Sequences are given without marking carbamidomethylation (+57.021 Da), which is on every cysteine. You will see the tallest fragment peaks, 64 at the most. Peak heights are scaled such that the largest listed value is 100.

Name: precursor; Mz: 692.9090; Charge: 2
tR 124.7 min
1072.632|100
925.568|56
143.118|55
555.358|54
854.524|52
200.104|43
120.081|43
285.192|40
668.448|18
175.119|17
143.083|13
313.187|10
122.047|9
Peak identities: 175.119 = y1, 555.358 = y5, 668.448 = y6, 854.524 = y7, 925.568 = y8, 1072.632 = y9, 143.083 = b2, 200.104 = b3, 313.187 = b4, 285.192 = a4, 120.081 = immonium F
Likeliest peptide: AAGIFAWLPLGLR (firm)
Modifications: none
Elemental formula: C68H105N17O14
Theoretical neutral mass: 1383.8027 Da
Error: +0.5 ppm
Matched intensity: 87%
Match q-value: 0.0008
Cleavage: one end was not made by the enzyme

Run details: Sample species: Microbacterium sp. Experimental condition: strain: HG3. Proteolysis: trypsin. MS used: Q Exactive HF.